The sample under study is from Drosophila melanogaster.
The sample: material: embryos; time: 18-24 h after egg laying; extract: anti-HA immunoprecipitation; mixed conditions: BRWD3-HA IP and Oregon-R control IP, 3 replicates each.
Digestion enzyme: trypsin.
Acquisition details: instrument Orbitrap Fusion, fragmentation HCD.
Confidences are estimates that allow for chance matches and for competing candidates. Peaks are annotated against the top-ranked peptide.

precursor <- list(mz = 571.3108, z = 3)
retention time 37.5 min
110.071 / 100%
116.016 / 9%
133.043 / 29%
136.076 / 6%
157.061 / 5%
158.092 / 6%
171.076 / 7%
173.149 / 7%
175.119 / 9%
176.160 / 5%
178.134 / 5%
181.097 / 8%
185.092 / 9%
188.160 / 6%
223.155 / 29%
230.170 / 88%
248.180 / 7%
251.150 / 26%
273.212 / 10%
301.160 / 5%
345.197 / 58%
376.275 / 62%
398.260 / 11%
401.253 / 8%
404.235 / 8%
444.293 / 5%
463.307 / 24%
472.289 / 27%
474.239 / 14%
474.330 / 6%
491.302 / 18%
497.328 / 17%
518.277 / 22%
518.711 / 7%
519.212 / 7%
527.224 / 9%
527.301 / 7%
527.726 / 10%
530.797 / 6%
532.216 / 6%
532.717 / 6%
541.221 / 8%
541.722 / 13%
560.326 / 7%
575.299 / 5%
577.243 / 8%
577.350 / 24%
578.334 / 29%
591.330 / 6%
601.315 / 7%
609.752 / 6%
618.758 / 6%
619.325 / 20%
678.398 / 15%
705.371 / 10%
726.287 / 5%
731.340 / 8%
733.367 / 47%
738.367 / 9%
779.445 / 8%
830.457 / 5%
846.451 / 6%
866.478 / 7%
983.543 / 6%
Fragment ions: y1 376.275; y2 463.307; y3 577.350; y4 678.398; y5 779.445; y6 866.478; b2 404.235; b3 518.277; b4 619.325; b5 733.367; b6 846.451; y2-18(2+) 223.155; y3-17 560.326; b4-18 601.315; a4 591.330; a5 705.371; tag ion 230.170
Top candidate: (tmt)-SSNTNLSTTNSK(tmt)
Certainty: 99%
Molecular formula: C64[13C]8H124N18[15N]2O27
Theoretical neutral mass: 1710.9154 Da
Matched intensity: 40%
From protein: Nuclear pore complex protein Nup153 (Nup153, Q9VXE6)
Protein positions: 805-816
Species: Drosophila melanogaster
Observed mass: 1710.911 Da